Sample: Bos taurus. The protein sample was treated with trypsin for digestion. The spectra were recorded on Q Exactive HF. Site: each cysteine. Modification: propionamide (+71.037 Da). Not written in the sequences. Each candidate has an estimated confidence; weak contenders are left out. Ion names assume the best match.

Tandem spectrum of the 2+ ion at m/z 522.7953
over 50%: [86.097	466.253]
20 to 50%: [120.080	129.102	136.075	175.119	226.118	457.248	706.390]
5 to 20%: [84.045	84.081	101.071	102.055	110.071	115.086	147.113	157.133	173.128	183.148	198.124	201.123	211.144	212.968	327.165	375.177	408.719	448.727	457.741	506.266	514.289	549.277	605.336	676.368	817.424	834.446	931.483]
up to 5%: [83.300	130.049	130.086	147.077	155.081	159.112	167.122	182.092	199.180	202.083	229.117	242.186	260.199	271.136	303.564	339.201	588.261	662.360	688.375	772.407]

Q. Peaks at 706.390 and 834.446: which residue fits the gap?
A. The gap comes to 128.056. The residue that fits is glutamine (Q), residue mass 128.059.

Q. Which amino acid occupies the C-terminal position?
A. R (arginine).

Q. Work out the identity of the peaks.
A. y1 (175.119) | y4 (506.266) | y6 (706.390) | y7 (834.446) | y8 (931.483) | y8++ (466.253) | b2 (211.144) | b3 (339.201) | y6-H2O (688.375) | y7-NH3 (817.424) | y7-H2O++ (408.719) | y8-H2O++ (457.248) | y8-NH3++ (457.741) | a2 (183.148) | p-NH3++ (514.289) | int(LS-CO) (173.128) | int(PQ-CO) (198.124) | int(LS) (201.123) | int(PQ) (226.118) | immonium Q-NH3 (84.045) | immonium L/I (86.097) | immonium Q (101.071) | immonium F (120.080)

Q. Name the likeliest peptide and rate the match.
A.
#1 IPQLSPSFR - 0.95

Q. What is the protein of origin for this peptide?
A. Coiled-coil alpha-helical rod protein 1 (CCHCR1, A0AAA9TG18), residues 83 to 91.